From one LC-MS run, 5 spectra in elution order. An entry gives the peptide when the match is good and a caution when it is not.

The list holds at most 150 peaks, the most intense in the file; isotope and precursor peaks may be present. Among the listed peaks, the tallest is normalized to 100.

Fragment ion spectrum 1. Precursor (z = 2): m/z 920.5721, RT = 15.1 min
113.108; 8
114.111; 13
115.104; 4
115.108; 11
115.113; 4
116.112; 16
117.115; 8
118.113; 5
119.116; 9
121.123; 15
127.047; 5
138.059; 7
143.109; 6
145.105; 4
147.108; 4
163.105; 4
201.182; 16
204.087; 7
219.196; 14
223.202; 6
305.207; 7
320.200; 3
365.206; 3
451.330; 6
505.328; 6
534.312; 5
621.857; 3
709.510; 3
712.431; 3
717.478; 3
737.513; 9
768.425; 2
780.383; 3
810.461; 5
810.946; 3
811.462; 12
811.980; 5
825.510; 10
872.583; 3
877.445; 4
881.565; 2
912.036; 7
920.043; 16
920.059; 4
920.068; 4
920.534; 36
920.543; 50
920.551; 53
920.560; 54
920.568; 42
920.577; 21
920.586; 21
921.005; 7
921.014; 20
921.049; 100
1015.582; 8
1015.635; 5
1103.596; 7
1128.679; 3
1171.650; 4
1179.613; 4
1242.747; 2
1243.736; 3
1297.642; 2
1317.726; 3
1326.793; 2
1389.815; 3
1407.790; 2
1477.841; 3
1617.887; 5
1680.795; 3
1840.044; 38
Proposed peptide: [iTRAQ8plex]-K[iTRAQ8plex]YDLNFK[iTRAQ8plex]
Conf.: strong
PTMs: an iTRAQ 8-plex tag on the N-terminus, an iTRAQ 8-plex tag on K1 and an iTRAQ 8-plex tag on K7; Matched intensity: 24%; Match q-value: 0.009; Measured neutral mass: 1839.130 Da; Residues whose order the peaks leave open: Y2-D3
Assignments: 920.560 -> precursor^2, 116.112 -> reporter ion, 114.111 -> reporter ion, 115.108 -> reporter ion, 825.510 -> y4, 119.116 -> reporter ion, 737.513 -> b1, 113.108 -> reporter ion, 117.115 -> reporter ion, 1015.582 -> b3, 912.036 -> precursor-NH3^2, 1103.596 -> y6, 118.113 -> reporter ion, 115.104 -> reporter ion, 115.113 -> reporter ion, 1389.815 -> b6, 712.431 -> y3, 621.857 -> b5^2, 1128.679 -> b4, 709.510 -> a1, 872.583 -> a2, 1242.747 -> b5

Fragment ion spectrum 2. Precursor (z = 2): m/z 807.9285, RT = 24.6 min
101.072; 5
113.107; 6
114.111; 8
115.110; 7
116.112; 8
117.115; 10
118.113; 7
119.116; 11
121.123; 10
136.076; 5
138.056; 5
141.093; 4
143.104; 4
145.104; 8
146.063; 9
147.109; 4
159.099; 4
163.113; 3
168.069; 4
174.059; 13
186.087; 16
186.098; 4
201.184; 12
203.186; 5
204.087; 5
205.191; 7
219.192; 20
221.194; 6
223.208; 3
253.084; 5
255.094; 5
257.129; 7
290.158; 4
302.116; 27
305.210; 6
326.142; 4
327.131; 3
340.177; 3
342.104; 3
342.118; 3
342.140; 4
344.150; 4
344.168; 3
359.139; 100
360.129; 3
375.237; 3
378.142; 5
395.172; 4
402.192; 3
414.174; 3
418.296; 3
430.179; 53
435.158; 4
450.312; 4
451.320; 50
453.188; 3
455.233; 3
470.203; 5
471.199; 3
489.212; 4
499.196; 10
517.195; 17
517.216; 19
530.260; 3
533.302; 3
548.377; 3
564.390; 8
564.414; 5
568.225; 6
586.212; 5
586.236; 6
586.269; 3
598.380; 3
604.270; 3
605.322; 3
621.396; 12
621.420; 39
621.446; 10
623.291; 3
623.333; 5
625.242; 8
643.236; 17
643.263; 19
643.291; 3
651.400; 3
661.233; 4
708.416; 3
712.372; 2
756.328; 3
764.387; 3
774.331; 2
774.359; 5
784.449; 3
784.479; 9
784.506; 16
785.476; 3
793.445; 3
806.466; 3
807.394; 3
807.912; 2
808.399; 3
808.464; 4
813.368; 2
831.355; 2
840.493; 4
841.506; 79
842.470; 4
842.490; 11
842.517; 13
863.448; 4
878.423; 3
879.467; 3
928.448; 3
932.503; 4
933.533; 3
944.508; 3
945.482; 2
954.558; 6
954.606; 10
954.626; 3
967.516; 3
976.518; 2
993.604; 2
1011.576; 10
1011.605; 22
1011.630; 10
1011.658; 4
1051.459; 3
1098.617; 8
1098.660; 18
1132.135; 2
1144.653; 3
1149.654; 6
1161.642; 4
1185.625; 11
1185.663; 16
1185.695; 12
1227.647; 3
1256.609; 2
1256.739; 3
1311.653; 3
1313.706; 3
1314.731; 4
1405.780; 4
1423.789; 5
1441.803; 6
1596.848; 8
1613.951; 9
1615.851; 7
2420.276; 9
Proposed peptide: [Acetyl]-MQGASSGIGYGLK[iTRAQ8plex]
Conf.: very strong
PTMs: acetylation on the N-terminus and an iTRAQ 8-plex tag on K13; Matched intensity: 54%; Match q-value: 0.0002; Measured neutral mass: 1613.842 Da; Residues whose order the peaks leave open: none
Assignments: 359.139 -> b3, 841.506 -> y5, 430.179 -> b4, 451.320 -> y1, 621.420 -> y3, 302.116 -> b2, 1011.605 -> y7, 517.216 -> b5, 643.263 -> b7-H2O, 1098.660 -> y8, 186.087 -> QG internal, 1185.663 -> y9, 174.059 -> b1, 842.517 -> y5 iso1, 119.116 -> reporter ion, 499.196 -> b5-H2O, 117.115 -> reporter ion, 121.123 -> reporter ion, 954.606 -> y6, 784.479 -> y4, 146.063 -> a1, 114.111 -> reporter ion, 116.112 -> reporter ion, 115.110 -> reporter ion, 118.113 -> reporter ion, 113.107 -> reporter ion, 1441.803 -> y12, 586.236 -> b6-H2O, 564.414 -> y2, 774.359 -> b8, 136.076 -> imm Y, 101.072 -> imm Q, 1423.789 -> y12-H2O, 489.212 -> a5, 342.118 -> b3-NH3, 785.476 -> y4 iso1, 1256.739 -> y10, 1051.459 -> b11, 756.328 -> b8-H2O, 831.355 -> b9, 813.368 -> b9-H2O

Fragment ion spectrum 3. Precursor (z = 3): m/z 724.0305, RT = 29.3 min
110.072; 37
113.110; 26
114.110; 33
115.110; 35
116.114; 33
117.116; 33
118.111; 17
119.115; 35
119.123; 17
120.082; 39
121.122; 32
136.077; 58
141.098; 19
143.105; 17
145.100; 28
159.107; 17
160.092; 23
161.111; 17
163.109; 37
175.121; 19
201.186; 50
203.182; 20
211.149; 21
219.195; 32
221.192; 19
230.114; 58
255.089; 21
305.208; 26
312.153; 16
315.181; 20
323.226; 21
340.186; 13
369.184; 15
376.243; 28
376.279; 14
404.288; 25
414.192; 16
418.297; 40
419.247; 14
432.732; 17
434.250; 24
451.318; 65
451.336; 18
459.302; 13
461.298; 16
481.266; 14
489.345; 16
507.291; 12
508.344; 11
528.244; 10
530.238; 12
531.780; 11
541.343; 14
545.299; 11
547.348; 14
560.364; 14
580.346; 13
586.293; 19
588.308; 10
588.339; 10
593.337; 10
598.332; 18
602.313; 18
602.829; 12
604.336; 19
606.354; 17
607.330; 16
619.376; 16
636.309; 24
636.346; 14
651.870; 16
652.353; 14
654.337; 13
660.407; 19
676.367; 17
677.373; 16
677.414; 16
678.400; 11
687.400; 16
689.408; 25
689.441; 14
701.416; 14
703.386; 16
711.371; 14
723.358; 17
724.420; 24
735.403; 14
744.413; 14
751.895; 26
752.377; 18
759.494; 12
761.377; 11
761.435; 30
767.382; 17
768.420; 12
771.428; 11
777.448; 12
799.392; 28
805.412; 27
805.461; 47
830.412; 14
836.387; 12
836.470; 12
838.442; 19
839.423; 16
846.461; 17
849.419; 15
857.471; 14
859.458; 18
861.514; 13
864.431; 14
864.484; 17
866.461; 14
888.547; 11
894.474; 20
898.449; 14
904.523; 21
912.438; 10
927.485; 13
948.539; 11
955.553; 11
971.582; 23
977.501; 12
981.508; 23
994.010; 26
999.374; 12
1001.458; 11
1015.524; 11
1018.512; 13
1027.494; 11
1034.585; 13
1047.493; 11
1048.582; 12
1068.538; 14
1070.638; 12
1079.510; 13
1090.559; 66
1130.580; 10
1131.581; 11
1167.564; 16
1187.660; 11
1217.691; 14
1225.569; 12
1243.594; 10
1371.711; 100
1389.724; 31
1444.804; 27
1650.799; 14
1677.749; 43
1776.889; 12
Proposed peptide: [iTRAQ8plex]-VHGHEPEIVSMMATQSL
Conf.: strong
PTMs: an iTRAQ 8-plex tag on the N-terminus; Matched intensity: 22%; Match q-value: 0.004; Measured neutral mass: 2169.070 Da; Residues whose order the peaks leave open: G3-E5, M11-L17
Assignments: 1371.711 -> b10-H2O, 1090.559 -> b7, 110.072 -> imm H, 115.110 -> reporter ion, 119.115 -> reporter ion, 114.110 -> reporter ion, 116.114 -> reporter ion, 117.116 -> reporter ion, 121.122 -> reporter ion, 1389.724 -> b10, 113.110 -> reporter ion, 751.895 -> b11-H2O^2, 404.288 -> b1, 602.313 -> b8^2, 118.111 -> reporter ion, 432.732 -> b5^2, 846.461 -> b5-H2O, 651.870 -> b9^2, 376.279 -> a1, 481.266 -> b6^2, 541.343 -> b2, 580.346 -> b3-H2O

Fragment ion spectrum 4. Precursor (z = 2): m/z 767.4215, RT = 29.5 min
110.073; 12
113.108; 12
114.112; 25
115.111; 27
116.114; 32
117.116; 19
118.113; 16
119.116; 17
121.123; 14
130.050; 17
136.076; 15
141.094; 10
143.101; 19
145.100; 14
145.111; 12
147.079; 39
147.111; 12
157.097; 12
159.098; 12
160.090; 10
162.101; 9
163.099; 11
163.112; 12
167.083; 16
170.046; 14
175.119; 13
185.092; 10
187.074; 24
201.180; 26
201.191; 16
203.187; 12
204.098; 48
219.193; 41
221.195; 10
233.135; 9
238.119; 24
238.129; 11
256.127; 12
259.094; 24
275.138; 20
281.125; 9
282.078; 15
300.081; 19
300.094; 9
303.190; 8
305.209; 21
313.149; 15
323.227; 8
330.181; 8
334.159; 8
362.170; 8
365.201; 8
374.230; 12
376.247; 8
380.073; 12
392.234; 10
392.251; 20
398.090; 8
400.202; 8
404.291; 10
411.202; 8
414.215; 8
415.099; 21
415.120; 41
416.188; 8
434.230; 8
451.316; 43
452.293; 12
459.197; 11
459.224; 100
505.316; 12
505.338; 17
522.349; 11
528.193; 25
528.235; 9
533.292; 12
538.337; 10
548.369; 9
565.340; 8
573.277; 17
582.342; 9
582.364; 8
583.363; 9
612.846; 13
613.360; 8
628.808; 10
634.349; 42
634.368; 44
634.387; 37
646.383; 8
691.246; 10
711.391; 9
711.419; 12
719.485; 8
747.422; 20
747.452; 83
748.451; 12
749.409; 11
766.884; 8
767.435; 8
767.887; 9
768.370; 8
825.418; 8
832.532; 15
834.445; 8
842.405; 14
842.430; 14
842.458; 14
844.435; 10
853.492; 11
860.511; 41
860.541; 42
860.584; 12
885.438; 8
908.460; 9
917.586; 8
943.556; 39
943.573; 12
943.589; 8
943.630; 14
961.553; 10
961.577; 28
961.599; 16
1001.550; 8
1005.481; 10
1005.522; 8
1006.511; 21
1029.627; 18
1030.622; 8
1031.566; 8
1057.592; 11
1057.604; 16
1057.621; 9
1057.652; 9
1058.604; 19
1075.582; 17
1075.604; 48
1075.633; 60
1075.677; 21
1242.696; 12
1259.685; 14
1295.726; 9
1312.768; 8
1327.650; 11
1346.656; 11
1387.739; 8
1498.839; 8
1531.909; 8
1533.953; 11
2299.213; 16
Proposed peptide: [iTRAQ8plex]-SLELLTNPSAGQ
Conf.: very strong
PTMs: an iTRAQ 8-plex tag on the N-terminus; Matched intensity: 32%; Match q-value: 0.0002; Measured neutral mass: 1532.828 Da; Residues whose order the peaks leave open: none
Assignments: 459.224 -> y5, 747.452 -> b4, 1075.633 -> b7, 204.098 -> y2, 634.368 -> b3, 860.541 -> b5, 147.079 -> y1, 116.114 -> reporter ion, 961.577 -> b6, 115.111 -> reporter ion, 114.112 -> reporter ion, 187.074 -> y2-NH3, 275.138 -> y3, 392.251 -> b1, 117.116 -> reporter ion, 1058.604 -> b7-NH3, 130.050 -> y1-NH3, 119.116 -> reporter ion, 505.338 -> b2, 118.113 -> reporter ion, 313.149 -> TNP internal, 113.108 -> reporter ion, 748.451 -> b4 iso1, 943.573 -> b6-H2O, 1242.696 -> b9-NH3, 1057.621 -> b7-H2O, 1312.768 -> b10-H2O, 362.170 -> y4

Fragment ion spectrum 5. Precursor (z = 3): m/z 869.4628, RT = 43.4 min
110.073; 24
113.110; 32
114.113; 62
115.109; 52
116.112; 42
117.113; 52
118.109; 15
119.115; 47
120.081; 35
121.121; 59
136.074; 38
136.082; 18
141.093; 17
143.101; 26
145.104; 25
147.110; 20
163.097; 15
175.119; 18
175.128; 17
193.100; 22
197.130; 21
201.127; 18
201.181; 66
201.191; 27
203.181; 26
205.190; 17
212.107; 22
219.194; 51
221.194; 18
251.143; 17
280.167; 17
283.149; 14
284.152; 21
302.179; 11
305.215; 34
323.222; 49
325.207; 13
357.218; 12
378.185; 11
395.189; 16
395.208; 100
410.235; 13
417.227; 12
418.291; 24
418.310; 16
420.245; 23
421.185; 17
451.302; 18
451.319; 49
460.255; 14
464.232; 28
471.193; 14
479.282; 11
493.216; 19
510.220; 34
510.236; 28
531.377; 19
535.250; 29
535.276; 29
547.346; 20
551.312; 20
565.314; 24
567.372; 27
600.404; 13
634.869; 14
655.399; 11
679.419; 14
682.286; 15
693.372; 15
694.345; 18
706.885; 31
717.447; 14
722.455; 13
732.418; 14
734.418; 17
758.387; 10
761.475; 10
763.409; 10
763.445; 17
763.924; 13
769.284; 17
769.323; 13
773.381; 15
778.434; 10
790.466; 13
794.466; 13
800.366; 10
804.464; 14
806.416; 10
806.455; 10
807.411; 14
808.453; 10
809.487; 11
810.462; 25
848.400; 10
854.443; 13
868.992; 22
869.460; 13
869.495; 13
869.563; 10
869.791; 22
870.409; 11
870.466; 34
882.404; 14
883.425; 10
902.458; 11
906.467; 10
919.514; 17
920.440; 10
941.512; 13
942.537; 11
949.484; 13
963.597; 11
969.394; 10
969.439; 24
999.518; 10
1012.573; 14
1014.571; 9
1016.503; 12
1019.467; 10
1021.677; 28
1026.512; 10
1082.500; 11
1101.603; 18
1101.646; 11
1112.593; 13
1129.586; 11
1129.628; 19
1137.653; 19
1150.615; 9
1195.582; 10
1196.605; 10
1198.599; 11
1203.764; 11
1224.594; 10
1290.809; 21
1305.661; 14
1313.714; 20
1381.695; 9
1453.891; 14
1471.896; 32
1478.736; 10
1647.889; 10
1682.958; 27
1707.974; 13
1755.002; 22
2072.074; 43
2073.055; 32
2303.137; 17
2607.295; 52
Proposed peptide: [iTRAQ8plex]-DDVREPIPSVLLSLSGDNGYR
Conf.: moderate
Close rivals: [iTRAQ8plex]-DDVREPIPSVLLSLSGNDGYR (very weak)
Measured neutral mass: 2605.367 Da
Assignments under the best match: 395.208 -> y3, 114.113 -> reporter ion, 121.121 -> reporter ion, 115.109 -> reporter ion, 117.113 -> reporter ion, 119.115 -> reporter ion, 2072.074 -> y19, 116.112 -> reporter ion, 136.074 -> imm Y, 305.215 -> tag ion, 113.110 -> reporter ion, 706.885 -> b10^2, 535.276 -> b2, 565.314 -> b7^2, 420.245 -> b1, 1313.714 -> b9, 1129.628 -> b7, 175.119 -> y1, 763.445 -> b11^2, 118.109 -> reporter ion, 460.255 -> b5^2, 1112.593 -> b7-NH3, 1707.974 -> b13-H2O, 378.185 -> y3-NH3, 902.458 -> b5-NH3, 999.518 -> b6-NH3

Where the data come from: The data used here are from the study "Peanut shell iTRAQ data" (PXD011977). Biological source: Arachis hypogaea. Sample details: run type: fraction series; material: shell; extract: high-pH reversed-phase peptide fraction; itraq channels: mixed treatment conditions. Digestion: trypsin. Note that the instrument was TripleTOF 5600.